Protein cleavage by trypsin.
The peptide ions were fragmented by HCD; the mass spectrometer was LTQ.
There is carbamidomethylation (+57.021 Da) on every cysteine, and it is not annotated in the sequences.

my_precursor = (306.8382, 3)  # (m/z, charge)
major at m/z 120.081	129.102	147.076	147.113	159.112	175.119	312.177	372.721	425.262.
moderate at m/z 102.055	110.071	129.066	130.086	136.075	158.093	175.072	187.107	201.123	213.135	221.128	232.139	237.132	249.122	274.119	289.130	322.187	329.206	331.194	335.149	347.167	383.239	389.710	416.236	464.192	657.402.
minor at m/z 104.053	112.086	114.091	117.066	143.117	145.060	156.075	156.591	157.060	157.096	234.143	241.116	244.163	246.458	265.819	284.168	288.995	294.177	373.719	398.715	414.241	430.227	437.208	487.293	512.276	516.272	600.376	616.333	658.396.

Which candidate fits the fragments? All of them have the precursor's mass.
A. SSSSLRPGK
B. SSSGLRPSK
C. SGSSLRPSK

SSSGLRPSK, labeled B. Ion matches (b and y): 6 for A, 10 for B and 7 for C.

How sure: 99%
Peak annotations: y1 (147.113), y2 (234.143), y3 (331.194), y4 (487.293), y5 (600.376), y6 (657.402), y6++ (329.206), y7++ (372.721), y8++ (416.236), b2 (175.072), y1-H2O (129.102), y1-NH3 (130.086), y3-H2O++ (157.096), b2-H2O (157.060), a2 (147.076), internal SGLR (414.241), immonium R-NH3 (112.086)